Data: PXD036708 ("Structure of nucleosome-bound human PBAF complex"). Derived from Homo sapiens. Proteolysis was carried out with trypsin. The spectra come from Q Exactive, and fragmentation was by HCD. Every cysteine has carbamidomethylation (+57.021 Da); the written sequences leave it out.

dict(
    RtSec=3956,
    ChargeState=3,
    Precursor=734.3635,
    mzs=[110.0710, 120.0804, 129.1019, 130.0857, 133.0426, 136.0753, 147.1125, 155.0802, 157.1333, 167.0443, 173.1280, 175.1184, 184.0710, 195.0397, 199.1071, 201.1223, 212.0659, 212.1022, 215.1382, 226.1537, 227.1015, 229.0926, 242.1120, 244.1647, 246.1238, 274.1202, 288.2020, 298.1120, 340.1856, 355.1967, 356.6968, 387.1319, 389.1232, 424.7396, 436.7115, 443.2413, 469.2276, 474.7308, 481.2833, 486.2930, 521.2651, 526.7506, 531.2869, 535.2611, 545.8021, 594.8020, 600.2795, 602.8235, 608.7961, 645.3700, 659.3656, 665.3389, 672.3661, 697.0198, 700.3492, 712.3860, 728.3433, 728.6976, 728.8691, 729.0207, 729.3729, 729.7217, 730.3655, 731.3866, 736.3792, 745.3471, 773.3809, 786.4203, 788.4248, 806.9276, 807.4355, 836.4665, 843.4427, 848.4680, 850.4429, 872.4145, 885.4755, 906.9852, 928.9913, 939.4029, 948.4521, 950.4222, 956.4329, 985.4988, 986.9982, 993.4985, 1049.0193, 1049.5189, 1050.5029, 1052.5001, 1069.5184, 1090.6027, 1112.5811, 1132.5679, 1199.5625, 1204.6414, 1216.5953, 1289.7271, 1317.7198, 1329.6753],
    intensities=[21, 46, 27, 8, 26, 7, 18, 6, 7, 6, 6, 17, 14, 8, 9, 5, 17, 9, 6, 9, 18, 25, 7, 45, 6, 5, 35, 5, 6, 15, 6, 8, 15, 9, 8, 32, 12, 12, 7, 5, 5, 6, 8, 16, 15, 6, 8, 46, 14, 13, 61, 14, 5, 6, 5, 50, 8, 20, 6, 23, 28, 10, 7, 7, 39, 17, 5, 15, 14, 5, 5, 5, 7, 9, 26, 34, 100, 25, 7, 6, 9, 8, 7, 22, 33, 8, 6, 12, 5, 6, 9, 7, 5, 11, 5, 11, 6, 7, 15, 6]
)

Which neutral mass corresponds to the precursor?
By the relation M = (m/z − 1.00728) × 3, M is 2200.069 Da.

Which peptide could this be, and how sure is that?
NNCLSRPNIFLCPEIEPK
How sure: 0.99

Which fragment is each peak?
120.0804 -> imm. F, 129.1019 -> y1-18, 130.0857 -> y1-17, 133.0426 -> imm. C(cam), 147.1125 -> y1, 212.0659 -> b2-17, 226.1537 -> y2-18, 229.0926 -> b2, 244.1647 -> y2, 340.1856 -> int PEI, 355.1967 -> y3-18, 356.6968 -> y6(2+), 387.1319 -> int CPE, 389.1232 -> b3, 436.7115 -> y7(2+), 469.2276 -> int PEIE, 481.2833 -> int RPNI, 486.2930 -> y4, 526.7506 -> b9-17(2+), 535.2611 -> b9(2+), 600.2795 -> b10-17(2+), 608.7961 -> b10(2+), 665.3389 -> b11(2+), 712.3860 -> y6, 806.9276 -> y13(2+), 807.4355 -> y13(2+) iso1, 850.4429 -> y14(2+), 872.4145 -> y7, 906.9852 -> y15(2+), 939.4029 -> b8-17, 956.4329 -> b8, 985.4988 -> y8, 986.9982 -> y16(2+), 1052.5001 -> b9-17, 1069.5184 -> b9, 1132.5679 -> y9, 1199.5625 -> b10-17, 1216.5953 -> b10, 1329.6753 -> b11

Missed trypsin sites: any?
It has none.